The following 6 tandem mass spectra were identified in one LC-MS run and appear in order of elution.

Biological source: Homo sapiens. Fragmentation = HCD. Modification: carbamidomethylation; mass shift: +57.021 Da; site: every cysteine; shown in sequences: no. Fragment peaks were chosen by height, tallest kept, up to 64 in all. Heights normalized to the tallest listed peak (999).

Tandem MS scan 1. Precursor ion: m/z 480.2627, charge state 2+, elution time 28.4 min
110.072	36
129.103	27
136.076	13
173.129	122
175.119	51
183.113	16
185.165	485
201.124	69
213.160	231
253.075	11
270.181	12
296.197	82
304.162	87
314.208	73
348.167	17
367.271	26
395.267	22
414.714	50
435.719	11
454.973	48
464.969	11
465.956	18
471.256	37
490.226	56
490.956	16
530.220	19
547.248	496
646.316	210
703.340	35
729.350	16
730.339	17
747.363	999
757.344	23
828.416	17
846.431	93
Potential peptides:
1. IVTVGGEER | high, 99%
Fragment matches:
173.129,int VT-CO
175.119,y1+
183.113,int VT-H2O
185.165,a2+
201.124,int VT
213.160,b2+
296.197,b3-H2O+
304.162,y2+
314.208,b3+
395.267,b4-H2O+
414.714,y8-H2O++
471.256,precursor-H2O++
490.226,y4+
530.220,y5-NH3+
547.248,y5+
646.316,y6+
729.350,y7-H2O+
730.339,y7-NH3+
747.363,y7+
828.416,y8-H2O+
846.431,y8+

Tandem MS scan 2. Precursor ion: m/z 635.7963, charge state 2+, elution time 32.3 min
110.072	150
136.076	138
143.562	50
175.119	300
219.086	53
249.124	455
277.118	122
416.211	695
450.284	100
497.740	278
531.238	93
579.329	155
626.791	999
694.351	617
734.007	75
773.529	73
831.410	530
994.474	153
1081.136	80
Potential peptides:
1. EFYHDEFKR | high, 99%
Fragment matches:
110.072,immonium H
136.076,immonium Y
175.119,y1+
249.124,a2+
277.118,b2+
416.211,y6++
450.284,y3+
497.740,y7++
579.329,y4+
626.791,precursor-H2O++
694.351,y5+
831.410,y6+
994.474,y7+

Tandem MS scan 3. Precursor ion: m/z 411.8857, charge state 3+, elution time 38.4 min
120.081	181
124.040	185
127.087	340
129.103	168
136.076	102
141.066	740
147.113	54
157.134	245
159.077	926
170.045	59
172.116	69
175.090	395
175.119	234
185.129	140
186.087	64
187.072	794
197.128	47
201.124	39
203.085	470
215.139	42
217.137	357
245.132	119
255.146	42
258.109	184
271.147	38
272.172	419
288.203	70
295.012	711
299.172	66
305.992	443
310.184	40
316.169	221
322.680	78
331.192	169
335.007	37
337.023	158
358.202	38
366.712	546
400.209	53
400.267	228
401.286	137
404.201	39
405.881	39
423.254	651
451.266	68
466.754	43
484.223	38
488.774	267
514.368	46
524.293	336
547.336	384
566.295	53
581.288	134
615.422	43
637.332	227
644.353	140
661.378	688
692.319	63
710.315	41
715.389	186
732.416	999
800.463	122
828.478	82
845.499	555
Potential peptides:
1. GEAMLANFKPR | high, 99%
Fragment matches:
120.081,immonium F
157.134,int LA-CO
159.077,a2+
175.090,int AM-CO
175.119,y1+
185.129,int LA
186.087,int AN
187.072,b2+
203.085,int AM
217.137,int ML-CO
245.132,int ML
255.146,y2-NH3+
258.109,b3+
272.172,y2+
299.172,int LAN
316.169,int AML
322.680,y5-NH3++
331.192,y5++
358.202,y6-NH3++
366.712,y6++
400.267,y3+
405.881,precursor-H2O+++
423.254,y7++
484.223,b5-H2O+
488.774,y8++
524.293,y9++
547.336,y4+
644.353,y5-NH3+
661.378,y5+
715.389,y6-NH3+
732.416,y6+
828.478,y7-NH3+
845.499,y7+

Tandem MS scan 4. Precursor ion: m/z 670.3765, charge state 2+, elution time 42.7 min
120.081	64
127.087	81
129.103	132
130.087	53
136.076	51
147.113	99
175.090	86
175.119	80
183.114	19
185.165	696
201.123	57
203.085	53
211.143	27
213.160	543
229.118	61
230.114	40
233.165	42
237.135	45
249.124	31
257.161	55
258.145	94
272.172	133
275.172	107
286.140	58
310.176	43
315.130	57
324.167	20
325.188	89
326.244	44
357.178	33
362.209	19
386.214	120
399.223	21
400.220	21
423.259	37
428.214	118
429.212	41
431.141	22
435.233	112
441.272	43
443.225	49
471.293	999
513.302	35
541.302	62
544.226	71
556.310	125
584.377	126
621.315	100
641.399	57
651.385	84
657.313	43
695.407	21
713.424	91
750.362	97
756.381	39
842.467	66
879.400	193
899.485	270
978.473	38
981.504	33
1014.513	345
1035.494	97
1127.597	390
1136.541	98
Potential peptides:
1. LVLDGEEIPVQK | high, 99%
Fragment matches:
129.103,y1-H2O+
130.087,y1-NH3+
147.113,y1+
185.165,a2+
201.123,int LD-CO
211.143,int IP
213.160,b2+
229.118,int LD
257.161,y2-H2O+
258.145,y2-NH3+
275.172,y2+
286.140,int LDG
325.188,int PVQ
326.244,b3+
423.259,b4-H2O+
431.141,int DGEE
441.272,b4+
471.293,y4+
584.377,y5+
695.407,y6-H2O+
713.424,y6+
756.381,b7+
842.467,y7+
899.485,y8+
1014.513,y9+
1127.597,y10+

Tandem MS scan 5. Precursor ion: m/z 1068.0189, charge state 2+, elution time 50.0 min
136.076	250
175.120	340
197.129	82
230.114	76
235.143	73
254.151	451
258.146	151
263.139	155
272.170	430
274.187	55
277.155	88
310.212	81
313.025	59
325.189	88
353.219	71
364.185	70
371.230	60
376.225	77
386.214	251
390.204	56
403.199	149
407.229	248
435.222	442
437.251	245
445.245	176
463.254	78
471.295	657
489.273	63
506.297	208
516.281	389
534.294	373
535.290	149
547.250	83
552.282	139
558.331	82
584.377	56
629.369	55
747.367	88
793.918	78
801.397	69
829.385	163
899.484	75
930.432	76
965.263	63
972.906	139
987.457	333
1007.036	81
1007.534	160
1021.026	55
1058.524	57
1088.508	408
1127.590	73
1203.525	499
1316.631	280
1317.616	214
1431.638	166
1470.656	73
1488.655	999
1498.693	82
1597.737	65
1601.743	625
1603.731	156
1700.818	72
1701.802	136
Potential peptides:
1. ASIYVIGDLDTGTNYDYVR | high, 99%
Fragment matches:
136.076,immonium Y
175.120,y1+
235.143,int YV-CO
254.151,b3-H2O+
263.139,int YV
274.187,y2+
277.155,int IY
364.185,int SIY
376.225,int IYV
407.229,a4+
435.222,b4+
437.251,y3+
463.254,int SIYV
506.297,a5+
516.281,b5-H2O+
534.294,b5+
552.282,y4+
629.369,b6-H2O+
829.385,y6+
930.432,y7+
987.457,y8+
1088.508,y9+
1203.525,y10+
1316.631,y11+
1431.638,y12+
1470.656,y13-H2O+
1488.655,y13+
1601.743,y14+
1700.818,y15+

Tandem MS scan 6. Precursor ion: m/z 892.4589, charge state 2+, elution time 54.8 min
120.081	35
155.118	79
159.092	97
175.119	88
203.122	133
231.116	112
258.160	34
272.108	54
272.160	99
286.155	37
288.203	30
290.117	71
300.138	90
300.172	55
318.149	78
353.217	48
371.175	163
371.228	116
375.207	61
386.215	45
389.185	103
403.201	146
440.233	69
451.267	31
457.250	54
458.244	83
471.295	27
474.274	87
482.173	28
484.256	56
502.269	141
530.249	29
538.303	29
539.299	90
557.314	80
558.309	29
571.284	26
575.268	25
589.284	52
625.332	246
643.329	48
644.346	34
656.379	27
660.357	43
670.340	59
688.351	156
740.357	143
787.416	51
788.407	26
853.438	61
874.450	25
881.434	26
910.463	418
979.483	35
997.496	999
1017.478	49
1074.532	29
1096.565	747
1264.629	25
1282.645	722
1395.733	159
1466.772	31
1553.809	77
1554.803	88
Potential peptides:
1. VMSALWVSGLDSSYLR | high, 99%
Fragment matches:
159.092,immonium W
175.119,y1+
203.122,a2+
231.116,b2+
258.160,int WV-CO
272.108,int MSA-H2O
272.160,int SAL
286.155,int WV
288.203,y2+
290.117,int MSA
300.138,b3-H2O+
300.172,int LW
318.149,b3+
371.175,b4-H2O+
389.185,b4+
403.201,int MSAL
451.267,y3+
474.274,a5+
484.256,b5-H2O+
502.269,b5+
538.303,y4+
625.332,y5+
660.357,a6+
670.340,b6-H2O+
688.351,b6+
740.357,y6+
787.416,b7+
853.438,y7+
874.450,b8+
910.463,y8+
979.483,y9-H2O+
997.496,y9+
1096.565,y10+
1264.629,y11-H2O+
1282.645,y11+
1395.733,y12+
1466.772,y13+
1553.809,y14+
1554.803,y14+ isotope